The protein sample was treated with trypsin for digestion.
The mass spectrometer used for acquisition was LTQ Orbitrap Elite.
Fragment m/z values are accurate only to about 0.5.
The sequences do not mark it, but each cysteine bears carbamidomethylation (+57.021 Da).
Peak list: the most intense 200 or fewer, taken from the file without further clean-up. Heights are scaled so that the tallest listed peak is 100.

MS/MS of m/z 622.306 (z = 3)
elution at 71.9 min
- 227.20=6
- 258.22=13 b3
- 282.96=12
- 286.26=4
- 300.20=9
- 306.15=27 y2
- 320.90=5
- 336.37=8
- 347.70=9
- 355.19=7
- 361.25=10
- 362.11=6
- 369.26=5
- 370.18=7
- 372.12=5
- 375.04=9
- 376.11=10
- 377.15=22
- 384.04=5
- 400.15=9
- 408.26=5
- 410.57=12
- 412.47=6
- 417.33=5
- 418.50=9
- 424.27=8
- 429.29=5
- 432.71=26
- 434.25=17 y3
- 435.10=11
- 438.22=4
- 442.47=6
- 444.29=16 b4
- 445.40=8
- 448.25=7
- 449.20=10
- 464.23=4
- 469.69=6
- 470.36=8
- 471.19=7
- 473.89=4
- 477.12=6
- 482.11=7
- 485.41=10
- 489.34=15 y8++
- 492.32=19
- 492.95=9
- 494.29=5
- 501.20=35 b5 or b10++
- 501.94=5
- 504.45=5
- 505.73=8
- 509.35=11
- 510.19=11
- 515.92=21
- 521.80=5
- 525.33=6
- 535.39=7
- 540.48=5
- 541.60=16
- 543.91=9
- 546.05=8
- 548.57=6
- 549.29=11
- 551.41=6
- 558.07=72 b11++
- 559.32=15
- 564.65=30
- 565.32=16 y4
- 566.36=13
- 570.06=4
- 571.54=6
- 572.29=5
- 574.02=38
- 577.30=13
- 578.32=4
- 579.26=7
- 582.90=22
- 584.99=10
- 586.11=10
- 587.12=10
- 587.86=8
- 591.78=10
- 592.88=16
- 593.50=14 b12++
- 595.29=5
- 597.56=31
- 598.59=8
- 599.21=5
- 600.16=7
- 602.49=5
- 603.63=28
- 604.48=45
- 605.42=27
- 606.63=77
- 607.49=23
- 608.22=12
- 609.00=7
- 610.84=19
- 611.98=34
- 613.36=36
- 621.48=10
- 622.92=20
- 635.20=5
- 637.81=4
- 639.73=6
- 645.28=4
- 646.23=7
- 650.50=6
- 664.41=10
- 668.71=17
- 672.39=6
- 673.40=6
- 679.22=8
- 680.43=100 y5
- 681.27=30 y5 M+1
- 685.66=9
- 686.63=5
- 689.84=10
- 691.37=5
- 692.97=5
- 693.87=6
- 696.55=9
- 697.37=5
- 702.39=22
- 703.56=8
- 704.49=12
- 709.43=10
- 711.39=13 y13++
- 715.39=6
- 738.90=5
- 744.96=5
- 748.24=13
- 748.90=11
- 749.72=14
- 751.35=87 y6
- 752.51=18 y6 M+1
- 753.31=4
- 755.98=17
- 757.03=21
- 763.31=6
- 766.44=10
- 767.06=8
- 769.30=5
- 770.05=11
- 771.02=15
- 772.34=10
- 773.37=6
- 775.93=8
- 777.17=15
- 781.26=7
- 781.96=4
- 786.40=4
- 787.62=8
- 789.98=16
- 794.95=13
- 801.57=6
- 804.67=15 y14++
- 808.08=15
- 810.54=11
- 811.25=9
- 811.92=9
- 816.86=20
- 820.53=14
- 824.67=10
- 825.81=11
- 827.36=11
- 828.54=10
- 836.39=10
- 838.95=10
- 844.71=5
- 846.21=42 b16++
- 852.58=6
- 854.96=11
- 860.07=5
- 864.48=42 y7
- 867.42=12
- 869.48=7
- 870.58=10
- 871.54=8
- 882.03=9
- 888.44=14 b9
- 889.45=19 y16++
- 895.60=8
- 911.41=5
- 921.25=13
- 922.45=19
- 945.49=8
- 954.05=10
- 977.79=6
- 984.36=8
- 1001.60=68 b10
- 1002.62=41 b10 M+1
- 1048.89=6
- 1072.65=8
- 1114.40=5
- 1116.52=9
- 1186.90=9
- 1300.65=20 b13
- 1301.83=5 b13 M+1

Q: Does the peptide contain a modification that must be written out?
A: Negative.

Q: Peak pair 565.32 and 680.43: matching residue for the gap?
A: The gap is 115.11, which matches aspartate (D), residue mass 115.03.

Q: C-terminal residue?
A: R, arginine.

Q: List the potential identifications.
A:
#1 SGLWGNTTAILADMQMR (confidence 99%)

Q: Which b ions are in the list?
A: b3, b4, b9, b10, b11, b12, b13 and b16.